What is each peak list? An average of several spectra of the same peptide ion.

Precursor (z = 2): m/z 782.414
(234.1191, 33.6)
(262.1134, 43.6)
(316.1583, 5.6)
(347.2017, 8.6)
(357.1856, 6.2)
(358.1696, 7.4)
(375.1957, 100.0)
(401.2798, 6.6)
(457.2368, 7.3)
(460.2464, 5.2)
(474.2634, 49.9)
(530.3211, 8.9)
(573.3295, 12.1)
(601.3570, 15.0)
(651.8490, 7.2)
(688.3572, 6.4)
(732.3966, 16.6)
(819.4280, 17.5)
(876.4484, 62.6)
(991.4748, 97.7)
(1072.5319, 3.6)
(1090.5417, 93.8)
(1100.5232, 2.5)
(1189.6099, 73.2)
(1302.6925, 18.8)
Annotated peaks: {"401.2798": "y3 +LIR", "530.3211": "y4 +E", "601.3570": "y5 +A", "732.3966": "y6 +M", "819.4280": "y7 +S", "876.4484": "y8 +G", "991.4748": "y9 +D", "1090.5417": "y10 +V", "1189.6099": "y11 +V", "1302.6925": "y12 +I", "651.8490": "y12(2+)", "262.1134": "b2 +NF", "375.1957": "b3 +I", "474.2634": "b4 +V", "573.3295": "b5 +V", "688.3572": "b6 +D", "1072.5319": "y10-18", "357.1856": "b3-18", "358.1696": "b3-17", "457.2368": "b4-17", "234.1191": "a2", "347.2017": "a3"}
Top candidate: NFIVVDGSMAELIR
Reliability: 99%
Modifications: none
Chemical formula: C69H114N18O21S
Calculated mass: 1562.8127 Da
Stretches of unproven order: N1-F2, L12-R14

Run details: The origin of the sample is Zea mays. Fragment ions were generated by CID.